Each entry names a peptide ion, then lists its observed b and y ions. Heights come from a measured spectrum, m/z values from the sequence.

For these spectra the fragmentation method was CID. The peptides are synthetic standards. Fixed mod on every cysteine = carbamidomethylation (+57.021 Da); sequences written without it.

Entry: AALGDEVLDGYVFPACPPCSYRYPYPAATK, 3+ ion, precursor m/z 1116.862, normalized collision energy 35
487.287 (20) y5
615.319 (10) y10^2
656.325 (40) b7
747.404 (20) y7
769.409 (30) b8
787.377 (20) y13^2
835.903 (579) y14^2
884.436 (50) b9
915.919 (130) y15^2
941.457 (20) b10
951.437 (30) y16^2
999.964 (999) y17^2
1066.568 (10) y9
1073.498 (709) y18^2
1104.521 (50) b11
1203.589 (130) b12
1204.564 (190) y20^2
1233.074 (300) y21^2
1290.588 (230) y22^2
1347.130 (260) y23^2
1350.658 (150) b13
1396.664 (80) y24^2
1518.747 (30) b15
1670.800 (20) y14
1678.778 (60) b16

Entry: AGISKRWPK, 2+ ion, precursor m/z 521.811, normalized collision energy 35
242.150 (24) b3
244.166 (317) y2
329.182 (49) b4
400.232 (49) b7^2
401.240 (146) y6^2
430.245 (73) y3
448.759 (195) b8^2
457.277 (24) b5
457.782 (999) y7^2
486.293 (195) y8^2
586.346 (146) y4
613.378 (97) b6
714.441 (97) y5
799.457 (292) b7
801.473 (195) y6
896.510 (49) b8
914.557 (97) y7

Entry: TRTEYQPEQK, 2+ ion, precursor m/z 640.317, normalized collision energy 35
258.156 (170) b2
275.171 (130) y2
396.698 (20) y6^2
404.214 (20) y3
438.714 (10) b7^2
488.246 (140) b4
501.267 (500) y4
503.235 (30) b8^2
511.743 (20) y8^2
567.265 (50) b9^2
629.325 (30) y5
651.310 (90) b5
779.368 (999) b6
792.389 (100) y6
876.421 (30) b7
921.431 (20) y7
1005.464 (639) b8
1022.479 (50) y8
1133.522 (190) b9

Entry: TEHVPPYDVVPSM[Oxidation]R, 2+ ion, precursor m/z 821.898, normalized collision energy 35
368.156 (200) b3
467.225 (300) b4
506.239 (80) y4
564.278 (20) b5
588.790 (140) y10^2
605.308 (10) y5
638.324 (10) y11^2
704.376 (60) y6
706.853 (130) y12^2
771.375 (20) y13^2
939.421 (30) b8
1038.489 (20) b9
1079.519 (30) y9
1137.557 (110) b10
1176.572 (999) y10
1275.640 (50) y11

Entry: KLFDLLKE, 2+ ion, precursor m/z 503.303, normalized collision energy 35
148.060 (70) y1
242.186 (120) b2
276.155 (350) y2
382.713 (30) y6^2
389.255 (210) b3
429.776 (30) b7^2
439.255 (220) y7^2
617.366 (260) b5
730.450 (999) b6
764.419 (589) y6
858.545 (290) b7
877.503 (549) y7

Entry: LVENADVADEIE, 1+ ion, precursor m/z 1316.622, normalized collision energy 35
527.282 (30) b5
642.309 (40) b6
675.320 (10) y6
741.378 (170) b7
790.346 (30) y7
812.415 (110) b8
861.384 (20) y8
927.442 (170) b9
975.427 (50) y9
1056.484 (480) b10
1104.469 (90) y10
1169.568 (999) b11
1203.538 (10) y11

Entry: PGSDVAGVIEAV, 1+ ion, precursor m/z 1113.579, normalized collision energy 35
357.140 (100) b4
456.209 (90) b5
527.246 (120) b6
530.318 (10) y5
584.267 (90) b7
587.340 (20) y6
658.377 (60) y7
683.336 (420) b8
757.445 (30) y8
796.420 (509) b9
925.463 (480) b10
959.504 (40) y10
996.500 (999) b11
1016.526 (30) y11

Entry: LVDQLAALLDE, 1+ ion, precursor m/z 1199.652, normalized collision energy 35
569.329 (40) b5
631.330 (30) y6
640.366 (70) b6
711.404 (270) b7
744.414 (20) y7
824.488 (919) b8
872.472 (20) y8
937.572 (999) b9
987.499 (10) y9
1052.599 (430) b10

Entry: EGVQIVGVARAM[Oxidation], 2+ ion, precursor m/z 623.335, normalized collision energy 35
237.090 (90) y2
286.140 (50) b3
393.191 (360) y3
414.198 (120) b4
416.739 (30) y8^2
464.229 (929) y4
480.768 (100) y9^2
505.293 (30) b10^2
527.282 (310) b5
530.303 (70) y10^2
540.812 (30) b11^2
558.813 (60) y11^2
563.297 (210) y5
683.372 (90) b7
719.387 (999) y7
782.441 (430) b8
832.471 (290) y8
853.478 (240) b9
960.530 (130) y9
1009.579 (240) b10
1080.616 (110) b11
1116.619 (20) y11

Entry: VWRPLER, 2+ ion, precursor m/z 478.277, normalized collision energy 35
175.119 (509) y1
286.155 (170) b2
304.162 (30) y2
326.700 (70) b5^2
335.703 (80) y5^2
391.221 (20) b6^2
417.246 (20) y3
428.743 (90) y6^2
442.256 (430) b3
514.298 (989) y4
539.309 (10) b4
652.393 (130) b5
670.399 (40) y5
781.436 (999) b6